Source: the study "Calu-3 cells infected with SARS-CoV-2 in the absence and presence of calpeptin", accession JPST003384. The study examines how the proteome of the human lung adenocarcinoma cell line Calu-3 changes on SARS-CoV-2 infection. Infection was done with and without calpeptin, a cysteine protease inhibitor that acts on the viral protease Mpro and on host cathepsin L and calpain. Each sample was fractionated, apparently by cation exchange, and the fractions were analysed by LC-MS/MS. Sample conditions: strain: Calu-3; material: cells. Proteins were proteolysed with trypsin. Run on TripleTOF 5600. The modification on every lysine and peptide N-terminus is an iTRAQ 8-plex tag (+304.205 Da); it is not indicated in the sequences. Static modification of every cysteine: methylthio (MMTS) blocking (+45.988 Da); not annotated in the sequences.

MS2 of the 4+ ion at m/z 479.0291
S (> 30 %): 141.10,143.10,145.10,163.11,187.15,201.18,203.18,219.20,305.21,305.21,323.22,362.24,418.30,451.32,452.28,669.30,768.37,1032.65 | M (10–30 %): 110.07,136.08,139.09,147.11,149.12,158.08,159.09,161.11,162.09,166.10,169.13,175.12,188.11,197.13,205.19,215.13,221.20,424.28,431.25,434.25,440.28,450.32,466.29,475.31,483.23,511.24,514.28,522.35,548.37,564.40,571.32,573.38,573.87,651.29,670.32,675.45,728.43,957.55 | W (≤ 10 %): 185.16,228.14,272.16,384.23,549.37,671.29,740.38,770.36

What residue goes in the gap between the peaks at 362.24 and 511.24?
The observed gap, 149.00, agrees with the residue mass of cysteine (C) with methylthio (MMTS) blocking, 149.00.

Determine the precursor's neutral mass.
From (m/z − 1.00728) × 4 we get 1912.087 Da.

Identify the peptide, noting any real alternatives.
1. GCTGVITLNRPK, confident

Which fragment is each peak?
intact tag = 305.21 | b1 = 362.24 | y1 = 451.32 | a2 = 483.23 | b2 = 511.24 | y2 = 548.37 | y7++ = 573.38 | b4-H2O = 651.29 | b4 = 669.30 | a5 = 740.38 | b5 = 768.37 | y6 = 1032.65